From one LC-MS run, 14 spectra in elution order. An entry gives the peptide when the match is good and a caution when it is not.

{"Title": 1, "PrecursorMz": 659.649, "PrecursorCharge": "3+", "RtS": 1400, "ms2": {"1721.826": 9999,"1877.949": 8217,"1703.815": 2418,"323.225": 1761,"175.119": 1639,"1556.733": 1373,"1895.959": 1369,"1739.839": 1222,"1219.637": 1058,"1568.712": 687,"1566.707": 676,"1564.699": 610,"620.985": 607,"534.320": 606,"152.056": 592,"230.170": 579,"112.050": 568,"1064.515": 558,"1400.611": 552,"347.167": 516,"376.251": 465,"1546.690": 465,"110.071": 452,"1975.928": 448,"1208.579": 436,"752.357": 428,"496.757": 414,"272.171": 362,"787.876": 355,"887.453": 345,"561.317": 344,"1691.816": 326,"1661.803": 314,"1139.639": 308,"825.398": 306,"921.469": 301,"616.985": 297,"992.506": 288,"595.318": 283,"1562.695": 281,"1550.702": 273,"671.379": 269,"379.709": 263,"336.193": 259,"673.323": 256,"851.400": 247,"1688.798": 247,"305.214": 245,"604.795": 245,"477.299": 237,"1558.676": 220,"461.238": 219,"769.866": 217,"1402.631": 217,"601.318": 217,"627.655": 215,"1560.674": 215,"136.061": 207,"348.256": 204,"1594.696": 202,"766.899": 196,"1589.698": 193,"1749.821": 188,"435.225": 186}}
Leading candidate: none found

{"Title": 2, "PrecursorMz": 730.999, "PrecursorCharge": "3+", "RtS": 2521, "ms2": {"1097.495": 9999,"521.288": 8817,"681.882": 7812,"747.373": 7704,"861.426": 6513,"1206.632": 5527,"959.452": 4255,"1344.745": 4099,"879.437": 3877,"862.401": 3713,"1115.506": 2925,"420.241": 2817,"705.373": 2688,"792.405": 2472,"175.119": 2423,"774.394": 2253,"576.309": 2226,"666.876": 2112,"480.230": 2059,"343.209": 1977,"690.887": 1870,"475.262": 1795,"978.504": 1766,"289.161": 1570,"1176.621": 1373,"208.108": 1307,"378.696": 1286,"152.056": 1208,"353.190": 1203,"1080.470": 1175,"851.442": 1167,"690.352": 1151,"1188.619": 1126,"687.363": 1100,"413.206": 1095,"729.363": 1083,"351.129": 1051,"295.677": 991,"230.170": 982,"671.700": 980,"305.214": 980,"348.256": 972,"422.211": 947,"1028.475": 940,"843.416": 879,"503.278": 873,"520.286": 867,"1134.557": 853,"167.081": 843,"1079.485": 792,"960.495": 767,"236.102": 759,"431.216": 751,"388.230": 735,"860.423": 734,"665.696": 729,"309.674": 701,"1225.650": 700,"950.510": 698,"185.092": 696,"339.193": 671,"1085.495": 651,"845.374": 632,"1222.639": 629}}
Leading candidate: (tmtpro)-DTPSSSVSS(ph)PN(deam)GNTSVNR
How sure: 90%
Mods: a TMTpro tag on the N-terminus, phosphorylation on S9 and deamidation on N11
Organism: Mus musculus
Fragment annotation:
- 175.119: y1
- 289.161: y2
- 388.230: y3
- 475.262: y4
- 576.309: y5
- 690.352: y6
- 747.373: y7
- 862.401: y8
- 959.452: y9
- 480.230: y9^2
- 420.241: b1
- 521.288: b2
- 705.373: b4
- 792.405: b5
- 879.437: b6
- 978.504: b7
- 729.363: y7-H2O
- 845.374: y8-NH3
- 1028.475: y10-H3PO4
- 1115.506: y11-H3PO4
- 503.278: b2-H2O
- 687.363: b4-H2O
- 774.394: b5-H2O
- 861.426: b6-H2O
- 960.495: b7-H2O
- 1134.557: b9-H3PO4
- 851.442: a6
- 950.510: a7
- 167.081: internal PS-H2O
- 185.092: internal PS
- 305.214: whole tag

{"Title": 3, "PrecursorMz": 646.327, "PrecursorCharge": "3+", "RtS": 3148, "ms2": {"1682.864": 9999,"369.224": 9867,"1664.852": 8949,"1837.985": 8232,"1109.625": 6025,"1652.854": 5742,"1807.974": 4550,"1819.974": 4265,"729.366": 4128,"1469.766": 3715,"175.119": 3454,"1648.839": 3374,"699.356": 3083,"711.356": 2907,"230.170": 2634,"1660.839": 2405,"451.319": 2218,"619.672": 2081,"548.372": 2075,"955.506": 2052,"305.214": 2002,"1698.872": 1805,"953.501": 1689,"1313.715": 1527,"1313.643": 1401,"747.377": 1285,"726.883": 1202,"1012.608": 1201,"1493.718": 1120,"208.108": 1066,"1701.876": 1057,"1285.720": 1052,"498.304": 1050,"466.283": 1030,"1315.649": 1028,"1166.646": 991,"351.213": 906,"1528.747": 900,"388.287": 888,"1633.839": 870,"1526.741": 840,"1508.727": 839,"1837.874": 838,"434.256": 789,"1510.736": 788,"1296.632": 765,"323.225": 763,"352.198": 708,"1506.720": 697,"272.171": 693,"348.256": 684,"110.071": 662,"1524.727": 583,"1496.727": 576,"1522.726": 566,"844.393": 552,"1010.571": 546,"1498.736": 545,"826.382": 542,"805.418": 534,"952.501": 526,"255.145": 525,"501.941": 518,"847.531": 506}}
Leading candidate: (tmtpro)-EK(tmtpro)EN(deam)GFS(ph)SPPR
How sure: 90%
Mods: a TMTpro tag on the N-terminus, a TMTpro tag on K2, deamidation on N4 and phosphorylation on S7
Organism: Mus musculus
Fragment annotation:
- 175.119: y1
- 272.171: y2
- 369.224: y3
- 434.256: b1
- 498.304: b3^2
- 255.145: y2-NH3
- 351.213: y3-H2O
- 352.198: y3-NH3
- 729.366: y7-H3PO4
- 844.393: y8-H3PO4
- 305.214: whole tag

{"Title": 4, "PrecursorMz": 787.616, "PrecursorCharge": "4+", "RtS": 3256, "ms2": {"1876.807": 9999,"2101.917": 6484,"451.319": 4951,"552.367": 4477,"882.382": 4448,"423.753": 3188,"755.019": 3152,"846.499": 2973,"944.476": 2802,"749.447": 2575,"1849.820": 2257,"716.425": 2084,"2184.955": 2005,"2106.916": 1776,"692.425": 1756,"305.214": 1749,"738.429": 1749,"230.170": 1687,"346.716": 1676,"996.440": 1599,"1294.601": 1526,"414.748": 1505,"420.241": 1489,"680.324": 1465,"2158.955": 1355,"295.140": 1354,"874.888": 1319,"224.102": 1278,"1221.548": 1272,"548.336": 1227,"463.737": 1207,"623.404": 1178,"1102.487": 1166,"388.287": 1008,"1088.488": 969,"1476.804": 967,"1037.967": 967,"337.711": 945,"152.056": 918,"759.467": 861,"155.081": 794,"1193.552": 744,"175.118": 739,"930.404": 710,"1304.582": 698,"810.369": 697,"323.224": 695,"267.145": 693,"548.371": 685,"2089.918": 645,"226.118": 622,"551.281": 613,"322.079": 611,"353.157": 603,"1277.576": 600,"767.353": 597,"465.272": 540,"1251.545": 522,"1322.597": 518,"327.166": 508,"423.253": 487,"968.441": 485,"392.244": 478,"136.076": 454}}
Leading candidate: (tmtpro)-DMESN(deam)GPSQPRDEEPQTPGS(ph)ATK(tmtpro)
How sure: 90%
Mods: a TMTpro tag on the N-terminus, deamidation on N5, phosphorylation on S20 and a TMTpro tag on K23
Organism: Mus musculus
Fragment annotation:
- 451.319: y1
- 552.367: y2
- 623.404: y3
- 944.476: y6
- 420.241: b1
- 551.281: b2
- 680.324: b3
- 767.353: b4
- 882.382: b5
- 1251.545: b9
- 810.369: b12^2
- 874.888: b13^2
- 1102.487: b17^2
- 692.425: y4-H3PO4
- 346.716: y4-H3PO4^2
- 749.447: y5-H3PO4
- 846.499: y6-H3PO4
- 423.753: y6-H3PO4^2
- 463.737: y6-H2O^2
- 930.404: b14-H2O^2
- 392.244: a1
- 322.079: internal PGS(ph)
- 327.166: internal PQT
- 305.214: whole tag

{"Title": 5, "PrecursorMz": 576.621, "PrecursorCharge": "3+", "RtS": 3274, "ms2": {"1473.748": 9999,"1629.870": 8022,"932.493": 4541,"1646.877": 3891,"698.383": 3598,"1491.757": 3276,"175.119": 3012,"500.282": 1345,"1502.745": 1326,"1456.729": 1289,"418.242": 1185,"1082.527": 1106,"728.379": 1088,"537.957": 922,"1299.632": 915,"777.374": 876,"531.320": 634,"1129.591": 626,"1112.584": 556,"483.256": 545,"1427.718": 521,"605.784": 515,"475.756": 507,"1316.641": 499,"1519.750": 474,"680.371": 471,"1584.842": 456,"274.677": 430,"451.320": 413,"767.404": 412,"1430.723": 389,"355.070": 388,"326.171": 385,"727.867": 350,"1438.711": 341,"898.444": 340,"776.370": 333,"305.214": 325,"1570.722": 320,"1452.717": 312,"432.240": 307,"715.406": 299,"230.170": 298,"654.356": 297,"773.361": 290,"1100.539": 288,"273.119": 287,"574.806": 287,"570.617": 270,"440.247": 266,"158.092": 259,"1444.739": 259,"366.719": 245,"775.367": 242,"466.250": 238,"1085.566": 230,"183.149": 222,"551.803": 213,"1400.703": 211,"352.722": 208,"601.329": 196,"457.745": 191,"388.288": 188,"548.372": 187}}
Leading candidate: (tmtpro)-SRPSMS(ph)PTPLDR
How sure: 99%
Mods: a TMTpro tag on the N-terminus and phosphorylation on S6
Organism: Mus musculus
Fragment annotation:
- 175.119: y1
- 500.282: y4
- 601.329: y5
- 698.383: y6
- 274.677: b2^2
- 366.719: b4^2
- 432.240: b5^2
- 1438.711: b10
- 777.374: b11^2
- 158.092: y1-NH3
- 273.119: y2-NH3
- 483.256: y4-NH3
- 680.371: y6-H2O
- 767.404: y7-H3PO4
- 898.444: y8-H3PO4
- 1082.527: y10-H3PO4
- 531.320: b2-NH3
- 715.406: b4-NH3
- 932.493: b6-H3PO4
- 605.784: b8-H2O^2
- 728.379: b11-H3PO4^2
- 570.617: precursor-H2O^3
- 326.171: internal PLD
- 305.214: whole tag

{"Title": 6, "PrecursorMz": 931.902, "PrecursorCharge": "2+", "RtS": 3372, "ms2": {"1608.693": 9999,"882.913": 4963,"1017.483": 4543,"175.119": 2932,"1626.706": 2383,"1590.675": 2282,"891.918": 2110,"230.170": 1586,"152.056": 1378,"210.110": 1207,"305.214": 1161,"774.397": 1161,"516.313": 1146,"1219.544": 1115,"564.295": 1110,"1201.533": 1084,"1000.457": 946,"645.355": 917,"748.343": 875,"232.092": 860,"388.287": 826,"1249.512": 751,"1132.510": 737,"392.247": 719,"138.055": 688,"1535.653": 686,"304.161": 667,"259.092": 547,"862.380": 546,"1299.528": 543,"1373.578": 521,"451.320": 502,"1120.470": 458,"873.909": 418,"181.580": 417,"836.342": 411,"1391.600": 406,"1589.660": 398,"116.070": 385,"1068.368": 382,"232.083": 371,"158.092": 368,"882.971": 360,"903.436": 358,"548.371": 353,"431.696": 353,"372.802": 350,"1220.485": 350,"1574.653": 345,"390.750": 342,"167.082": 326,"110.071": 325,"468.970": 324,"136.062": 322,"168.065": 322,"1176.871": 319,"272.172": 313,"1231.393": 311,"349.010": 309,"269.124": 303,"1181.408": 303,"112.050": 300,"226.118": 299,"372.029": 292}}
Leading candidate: (tmtpro)-SGDS(ph)DNEEELVER
How sure: 99%
Mods: a TMTpro tag on the N-terminus and phosphorylation on S4
Organism: Mus musculus
Fragment annotation:
- 175.119: y1
- 304.161: y2
- 516.313: y4
- 645.355: y5
- 774.397: y6
- 903.436: y7
- 1017.483: y8
- 1132.510: y9
- 392.247: b1
- 564.295: b3
- 158.092: y1-NH3
- 1000.457: y8-NH3
- 1201.533: y10-H3PO4
- 1373.578: y12-H3PO4
- 748.343: b5-H3PO4
- 862.380: b6-H3PO4
- 1120.470: b8-H3PO4
- 1249.512: b9-H3PO4
- 882.913: precursor-H3PO4^2
- 259.092: internal EE
- 305.214: whole tag

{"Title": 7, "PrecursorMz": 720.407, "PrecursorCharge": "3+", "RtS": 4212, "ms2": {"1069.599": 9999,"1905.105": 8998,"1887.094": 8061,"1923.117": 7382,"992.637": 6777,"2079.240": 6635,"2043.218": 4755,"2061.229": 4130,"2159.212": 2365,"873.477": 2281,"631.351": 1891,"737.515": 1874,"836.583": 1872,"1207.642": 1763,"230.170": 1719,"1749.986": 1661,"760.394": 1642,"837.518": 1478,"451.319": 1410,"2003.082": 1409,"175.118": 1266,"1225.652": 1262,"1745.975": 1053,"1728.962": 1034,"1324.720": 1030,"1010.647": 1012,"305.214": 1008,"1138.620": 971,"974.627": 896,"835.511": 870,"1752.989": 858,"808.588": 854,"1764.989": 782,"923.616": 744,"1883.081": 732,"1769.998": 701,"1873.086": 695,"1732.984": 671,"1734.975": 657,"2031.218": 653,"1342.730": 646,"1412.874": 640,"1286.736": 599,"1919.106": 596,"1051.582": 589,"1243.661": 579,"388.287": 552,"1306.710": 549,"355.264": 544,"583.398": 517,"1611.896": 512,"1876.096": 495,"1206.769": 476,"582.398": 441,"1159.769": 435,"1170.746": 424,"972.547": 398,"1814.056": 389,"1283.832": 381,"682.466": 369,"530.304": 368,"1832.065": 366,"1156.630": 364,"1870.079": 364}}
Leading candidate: (tmtpro)-K(tmtpro)VSS(ph)PVLETVQQR
How sure: 98%
Mods: a TMTpro tag on the N-terminus, a TMTpro tag on K1 and phosphorylation on S4
Organism: Mus musculus
Fragment annotation:
- 175.118: y1
- 530.304: y4
- 631.351: y5
- 760.394: y6
- 873.477: y7
- 972.547: y8
- 1069.599: y9
- 737.515: b1
- 836.583: b2
- 923.616: b3
- 1286.736: b6
- 1728.962: b10
- 1051.582: y9-H2O
- 1138.620: y10-H3PO4
- 1225.652: y11-H3PO4
- 1324.720: y12-H3PO4
- 992.637: b4-H3PO4
- 1611.896: b9-H2O
- 808.588: a2
- 2159.212: precursor
- 305.214: whole tag

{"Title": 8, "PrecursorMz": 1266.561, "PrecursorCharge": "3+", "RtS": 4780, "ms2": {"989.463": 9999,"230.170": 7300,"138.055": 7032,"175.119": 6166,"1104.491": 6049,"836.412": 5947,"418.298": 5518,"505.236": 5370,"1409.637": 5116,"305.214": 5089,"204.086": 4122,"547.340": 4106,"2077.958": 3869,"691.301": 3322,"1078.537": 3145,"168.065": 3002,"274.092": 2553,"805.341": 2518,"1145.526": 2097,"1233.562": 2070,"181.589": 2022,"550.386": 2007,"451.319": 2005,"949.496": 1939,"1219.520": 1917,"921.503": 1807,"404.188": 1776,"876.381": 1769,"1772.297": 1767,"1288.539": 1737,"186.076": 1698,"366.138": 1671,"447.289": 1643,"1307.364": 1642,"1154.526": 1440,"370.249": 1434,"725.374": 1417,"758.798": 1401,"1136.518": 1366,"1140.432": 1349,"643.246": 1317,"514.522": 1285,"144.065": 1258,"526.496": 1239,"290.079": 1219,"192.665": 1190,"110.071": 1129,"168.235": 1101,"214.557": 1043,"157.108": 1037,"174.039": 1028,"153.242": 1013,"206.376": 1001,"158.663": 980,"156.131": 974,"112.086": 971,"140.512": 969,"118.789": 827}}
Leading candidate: (tmtpro)-LEC(cam)ELESEDPDK(tmtpro)GGNES(ph)DDLANGETGGDR selected as M+1
How sure: 99%
Mods: a TMTpro tag on the N-terminus, carbamidomethylation on C3, a TMTpro tag on K12 and phosphorylation on S17
Organism: Mus musculus
Fragment annotation:
- 175.119: y1
- 404.188: y4
- 505.236: y5
- 691.301: y7
- 805.341: y8
- 876.381: y9
- 989.463: y10
- 1104.491: y11
- 1219.520: y12
- 418.298: b1
- 547.340: b2
- 836.412: b4
- 949.496: b5
- 1078.537: b6
- 1409.637: b9
- 157.108: y1-H2O
- 1288.539: y13-H3PO4
- 2077.958: y18-H3PO4
- 1145.526: y20-H3PO4^2
- 921.503: a5
- 1233.562: precursor-H3PO4^3
- 290.079: internal EC(cam)
- 112.086: Imm-R-NH3
- 305.214: whole tag

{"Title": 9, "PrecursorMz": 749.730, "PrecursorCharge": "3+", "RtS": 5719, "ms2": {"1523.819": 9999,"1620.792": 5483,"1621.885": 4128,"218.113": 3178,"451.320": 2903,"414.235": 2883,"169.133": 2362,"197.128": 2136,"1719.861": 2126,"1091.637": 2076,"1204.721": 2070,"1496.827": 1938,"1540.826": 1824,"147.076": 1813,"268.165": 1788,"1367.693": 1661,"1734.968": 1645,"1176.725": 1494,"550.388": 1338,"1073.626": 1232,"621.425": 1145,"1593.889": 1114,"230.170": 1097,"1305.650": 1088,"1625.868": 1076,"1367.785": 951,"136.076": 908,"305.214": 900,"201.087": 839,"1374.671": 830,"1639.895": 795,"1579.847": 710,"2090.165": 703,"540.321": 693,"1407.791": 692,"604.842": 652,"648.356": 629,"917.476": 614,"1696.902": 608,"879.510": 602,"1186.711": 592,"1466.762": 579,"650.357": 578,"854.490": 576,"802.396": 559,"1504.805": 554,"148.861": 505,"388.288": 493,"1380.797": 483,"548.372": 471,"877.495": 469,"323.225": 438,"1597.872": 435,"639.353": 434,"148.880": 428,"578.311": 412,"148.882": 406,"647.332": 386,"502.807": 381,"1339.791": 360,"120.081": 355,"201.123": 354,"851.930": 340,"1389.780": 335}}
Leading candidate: (tmtpro)-SGES(ph)K(tmtpro)ESLDVIPVAQ
How sure: 98%
Mods: a TMTpro tag on the N-terminus, phosphorylation on S4 and a TMTpro tag on K5
Organism: Mus musculus
Fragment annotation:
- 147.076: y1
- 218.113: y2
- 414.235: y4
- 854.490: y8
- 578.311: b3
- 917.476: b11^2
- 201.087: y2-NH3
- 647.332: b4-H3PO4
- 540.321: b5-H3PO4^2
- 604.842: b6-H3PO4^2
- 648.356: b7-H3PO4^2
- 1523.819: b9-H3PO4
- 802.396: b9-H2O^2
- 851.930: b10-H2O^2
- 268.165: internal PVA
- 305.214: whole tag

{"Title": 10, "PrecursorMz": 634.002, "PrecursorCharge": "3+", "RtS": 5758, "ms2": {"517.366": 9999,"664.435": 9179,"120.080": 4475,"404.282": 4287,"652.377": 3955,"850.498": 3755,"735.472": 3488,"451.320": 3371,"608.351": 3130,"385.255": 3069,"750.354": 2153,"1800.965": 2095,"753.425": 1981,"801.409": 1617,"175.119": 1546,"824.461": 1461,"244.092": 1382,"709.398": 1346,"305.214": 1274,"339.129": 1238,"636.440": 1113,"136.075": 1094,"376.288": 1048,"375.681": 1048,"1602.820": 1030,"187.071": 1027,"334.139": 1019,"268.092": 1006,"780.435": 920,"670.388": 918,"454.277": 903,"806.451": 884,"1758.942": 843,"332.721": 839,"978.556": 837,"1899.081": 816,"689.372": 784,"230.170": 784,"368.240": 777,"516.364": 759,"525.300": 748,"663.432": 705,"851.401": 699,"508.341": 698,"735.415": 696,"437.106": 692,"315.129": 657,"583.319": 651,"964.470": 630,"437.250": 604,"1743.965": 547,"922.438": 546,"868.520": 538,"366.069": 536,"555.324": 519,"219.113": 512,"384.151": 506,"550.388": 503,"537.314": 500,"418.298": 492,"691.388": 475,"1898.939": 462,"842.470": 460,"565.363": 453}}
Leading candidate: (tmtpro)-VLFADQATPTS(ph)PIR
How sure: 98%
Mods: a TMTpro tag on the N-terminus and phosphorylation on S11
Organism: Mus musculus
Fragment annotation:
- 175.119: y1
- 385.255: y3
- 750.354: y6
- 375.681: y6^2
- 851.401: y7
- 922.438: y8
- 404.282: b1
- 517.366: b2
- 664.435: b3
- 735.472: b4
- 850.498: b5
- 978.556: b6
- 454.277: y4-H3PO4
- 555.324: y5-H3PO4
- 652.377: y6-H3PO4
- 753.425: y7-H3PO4
- 824.461: y8-H3PO4
- 376.288: a1
- 636.440: a3
- 187.071: internal AD
- 219.113: internal FA
- 244.092: internal DQ
- 315.129: internal ADQ
- 334.139: internal FAD
- 120.080: Imm-F
- 305.214: whole tag

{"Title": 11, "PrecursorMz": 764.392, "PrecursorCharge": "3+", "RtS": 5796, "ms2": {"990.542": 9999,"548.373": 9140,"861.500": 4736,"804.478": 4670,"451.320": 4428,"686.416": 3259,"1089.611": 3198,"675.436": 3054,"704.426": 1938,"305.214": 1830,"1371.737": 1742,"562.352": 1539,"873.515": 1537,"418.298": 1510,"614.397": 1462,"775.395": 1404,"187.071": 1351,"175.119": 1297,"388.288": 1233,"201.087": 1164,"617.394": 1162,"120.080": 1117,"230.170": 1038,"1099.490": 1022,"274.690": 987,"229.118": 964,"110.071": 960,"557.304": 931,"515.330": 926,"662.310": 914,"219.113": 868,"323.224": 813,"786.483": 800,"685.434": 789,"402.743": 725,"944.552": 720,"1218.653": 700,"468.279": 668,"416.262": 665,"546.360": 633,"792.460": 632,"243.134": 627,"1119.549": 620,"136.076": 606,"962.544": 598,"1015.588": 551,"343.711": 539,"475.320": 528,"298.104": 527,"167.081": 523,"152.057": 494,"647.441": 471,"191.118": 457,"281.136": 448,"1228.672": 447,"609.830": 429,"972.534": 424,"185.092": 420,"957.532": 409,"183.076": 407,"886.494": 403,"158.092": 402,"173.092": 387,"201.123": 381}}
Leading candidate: (tmtpro)-LGSLEGEVEAEASS(ph)PK(tmtpro)
How sure: 90%
Could also be: (tmtpro)-LGSLEGEVEAEAS(ph)SPK(tmtpro), probability 10%
Mods: a TMTpro tag on the N-terminus, phosphorylation on S14 and a TMTpro tag on K16
Organism: Mus musculus
Fragment annotation, assuming the first:
- 451.320: y1
- 548.373: y2
- 274.690: y2^2
- 418.298: b1
- 475.320: b2
- 562.352: b3
- 675.436: b4
- 804.478: b5
- 861.500: b6
- 990.542: b7
- 1089.611: b8
- 1218.653: b9
- 617.394: y3-H3PO4
- 704.426: y4-H3PO4
- 972.534: b7-H2O
- 647.441: a4
- 962.544: a7
- 173.092: internal EA-CO
- 183.076: internal EA-H2O
- 187.071: internal EG
- 201.087: internal EA
- 201.123: internal SL
- 229.118: internal EV
- 243.134: internal LE
- 305.214: whole tag

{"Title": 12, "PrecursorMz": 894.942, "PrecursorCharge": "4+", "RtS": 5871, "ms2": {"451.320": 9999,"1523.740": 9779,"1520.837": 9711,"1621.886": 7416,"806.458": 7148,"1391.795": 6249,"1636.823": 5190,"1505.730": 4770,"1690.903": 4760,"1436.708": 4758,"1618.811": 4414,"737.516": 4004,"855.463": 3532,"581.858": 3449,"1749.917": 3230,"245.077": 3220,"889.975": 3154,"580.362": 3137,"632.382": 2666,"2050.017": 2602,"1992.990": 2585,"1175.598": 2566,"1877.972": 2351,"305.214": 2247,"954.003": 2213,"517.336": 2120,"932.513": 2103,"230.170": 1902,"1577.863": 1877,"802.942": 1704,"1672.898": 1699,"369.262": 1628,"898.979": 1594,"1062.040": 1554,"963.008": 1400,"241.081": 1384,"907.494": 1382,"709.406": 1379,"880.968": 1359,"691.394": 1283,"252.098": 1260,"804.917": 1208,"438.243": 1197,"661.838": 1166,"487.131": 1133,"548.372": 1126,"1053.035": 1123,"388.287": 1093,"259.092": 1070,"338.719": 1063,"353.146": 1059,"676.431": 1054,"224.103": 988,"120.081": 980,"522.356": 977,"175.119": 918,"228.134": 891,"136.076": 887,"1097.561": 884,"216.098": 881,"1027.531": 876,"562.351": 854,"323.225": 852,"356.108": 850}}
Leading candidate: (tmtpro)-VRQEDENFNSLLQN(deam)GVNLNNS(ph)PEEK(tmtpro)
How sure: 80%
Could also be: something unlisted, probability 20%
Fragment annotation:
- 451.320: y1
- 580.362: y2
- 709.406: y3
- 806.458: y4
- 932.513: b5
- 1175.598: b7
- 661.838: b8^2
- 1436.708: b9
- 1523.740: b10
- 1636.823: b11
- 1749.917: b12
- 1877.972: b13
- 1992.990: b14
- 2050.017: b15
- 562.351: y2-H2O
- 691.394: y3-H2O
- 438.243: y5-H3PO4^2
- 1505.730: b10-H2O
- 1618.811: b11-H2O
- 228.134: internal NL
- 241.081: internal EE-H2O
- 245.077: internal ED
- 259.092: internal EE
- 120.081: Imm-F
- 305.214: whole tag

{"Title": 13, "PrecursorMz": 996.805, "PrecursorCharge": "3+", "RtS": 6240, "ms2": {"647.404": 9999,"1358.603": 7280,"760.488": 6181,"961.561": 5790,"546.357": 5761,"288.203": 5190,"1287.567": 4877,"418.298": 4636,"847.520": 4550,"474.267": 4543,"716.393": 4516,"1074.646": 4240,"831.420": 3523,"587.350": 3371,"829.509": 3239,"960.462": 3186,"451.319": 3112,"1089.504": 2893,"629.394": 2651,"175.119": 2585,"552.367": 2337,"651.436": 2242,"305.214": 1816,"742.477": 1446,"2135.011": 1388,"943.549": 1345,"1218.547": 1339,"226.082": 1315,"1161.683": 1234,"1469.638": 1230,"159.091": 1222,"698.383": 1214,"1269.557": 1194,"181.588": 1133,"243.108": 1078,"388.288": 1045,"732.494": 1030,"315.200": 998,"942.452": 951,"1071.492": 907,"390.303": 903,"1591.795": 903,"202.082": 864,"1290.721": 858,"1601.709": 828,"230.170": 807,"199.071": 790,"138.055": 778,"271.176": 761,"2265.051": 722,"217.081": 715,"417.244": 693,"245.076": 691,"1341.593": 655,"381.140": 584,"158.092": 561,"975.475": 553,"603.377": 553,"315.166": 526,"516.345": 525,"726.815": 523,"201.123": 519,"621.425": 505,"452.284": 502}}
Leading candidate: (tmtpro)-LQTISNLSENQAS(ph)EEEDELGELR
How sure: 99%
Mods: a TMTpro tag on the N-terminus and phosphorylation on S13
Organism: Mus musculus
Fragment annotation:
- 175.119: y1
- 288.203: y2
- 417.244: y3
- 474.267: y4
- 587.350: y5
- 716.393: y6
- 831.420: y7
- 960.462: y8
- 1089.504: y9
- 1218.547: y10
- 418.298: b1
- 546.357: b2
- 647.404: b3
- 760.488: b4
- 847.520: b5
- 961.561: b6
- 1074.646: b7
- 1161.683: b8
- 1290.721: b9
- 158.092: y1-NH3
- 271.176: y2-NH3
- 698.383: y6-H2O
- 942.452: y8-H2O
- 1071.492: y9-H2O
- 1287.567: y11-H3PO4
- 1358.603: y12-H3PO4
- 629.394: b3-H2O
- 742.477: b4-H2O
- 829.509: b5-H2O
- 943.549: b6-H2O
- 390.303: a1
- 732.494: a4
- 199.071: internal SE-H2O
- 201.123: internal IS
- 202.082: internal SN
- 217.081: internal SE
- 243.108: internal NQ
- 245.076: internal ED
- 315.166: internal ISN
- 305.214: whole tag

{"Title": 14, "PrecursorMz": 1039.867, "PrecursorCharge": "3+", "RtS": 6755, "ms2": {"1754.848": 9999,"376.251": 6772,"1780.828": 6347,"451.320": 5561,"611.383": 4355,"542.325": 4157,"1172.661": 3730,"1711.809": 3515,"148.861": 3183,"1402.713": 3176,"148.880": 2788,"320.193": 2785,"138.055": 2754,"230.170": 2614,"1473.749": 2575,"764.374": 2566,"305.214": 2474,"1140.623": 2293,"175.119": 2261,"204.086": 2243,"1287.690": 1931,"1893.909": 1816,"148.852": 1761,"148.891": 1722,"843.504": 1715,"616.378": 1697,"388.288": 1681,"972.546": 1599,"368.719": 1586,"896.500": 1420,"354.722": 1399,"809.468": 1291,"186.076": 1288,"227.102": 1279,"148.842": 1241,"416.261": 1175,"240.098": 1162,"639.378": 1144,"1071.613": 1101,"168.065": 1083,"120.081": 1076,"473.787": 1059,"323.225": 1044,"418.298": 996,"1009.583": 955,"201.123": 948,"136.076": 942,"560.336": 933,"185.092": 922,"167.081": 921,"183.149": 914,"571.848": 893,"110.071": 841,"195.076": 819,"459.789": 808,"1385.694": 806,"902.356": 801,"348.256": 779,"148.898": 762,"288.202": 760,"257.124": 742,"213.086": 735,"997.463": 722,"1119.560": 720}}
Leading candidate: (tmtpro)-APSPPPLLT(ph)EQQAN(deam)DTVENLSIQLR selected as M+1
How sure: 90%
Mods: a TMTpro tag on the N-terminus, phosphorylation on T9 and deamidation on N14
Organism: Mus musculus
Fragment annotation:
- 175.119: y1
- 288.202: y2
- 416.261: y3
- 616.378: y5
- 843.504: y7
- 972.546: y8
- 1071.613: y9
- 1172.661: y10
- 1287.690: y11
- 1402.713: y12
- 1473.749: y13
- 376.251: b1
- 560.336: b3
- 1385.694: y12-NH3
- 542.325: b3-H2O
- 639.378: b4-H2O
- 348.256: a1
- 305.214: whole tag

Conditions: The sample derives from Mus musculus. Recorded for this sample: material: chondrocytes; extract: phosphopeptide enriched (Fe-NTA); fraction: 04. The protease here was trypsin. For these measurements the instrument was Orbitrap Fusion Lumos.